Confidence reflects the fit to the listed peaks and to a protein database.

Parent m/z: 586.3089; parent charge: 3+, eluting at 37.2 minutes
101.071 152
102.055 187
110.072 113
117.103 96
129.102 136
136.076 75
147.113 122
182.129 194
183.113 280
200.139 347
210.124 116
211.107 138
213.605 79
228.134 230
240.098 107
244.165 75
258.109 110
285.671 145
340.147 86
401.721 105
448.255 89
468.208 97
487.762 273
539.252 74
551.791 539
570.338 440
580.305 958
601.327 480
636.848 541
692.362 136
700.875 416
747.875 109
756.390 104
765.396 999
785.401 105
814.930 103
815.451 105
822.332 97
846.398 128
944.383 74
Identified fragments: 765.396 y14^2+, 580.305 precursor-H2O^3+, 636.848 y12^2+, 551.791 y10^2+, 601.327 y11^2+, 700.875 y13^2+, 200.139 a2, 487.762 y9^2+, 228.134 b2, 102.055 E immonium, 101.071 a1, 211.107 b2-NH3, 692.362 y13-NH3^2+, 210.124 b2-H2O, 258.109 internal EQ, 240.098 internal EQ-H2O, 401.721 y7^2+, 785.401 y7-NH3, 756.390 y14-H2O^2+, 814.930 y15^2+, 468.208 b4-NH3, 340.147 b3-NH3, 136.076 Y immonium, 539.252 b5-NH3
Leading candidate: QVEQAVQTAPYRGGPR, probability 99%
Modifications: none | Formula: C75H121N25O24 | Calculated mass: 1755.9016 Da | Precursor mass error: +1.8 ppm | Intensity explained: 74% | Measured neutral mass: 1755.905 Da

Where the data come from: The sample was taken from Mus musculus. Brain regions lysed in SDS; MED FASP digestion with LysC then trypsin without cysteine alkylation; LC-MS/MS on Q Exactive HF; MaxQuant analysis with total protein approach quantification. Digested with trypsin. Acquisition details: instrument Q Exactive HF, fragmentation HCD.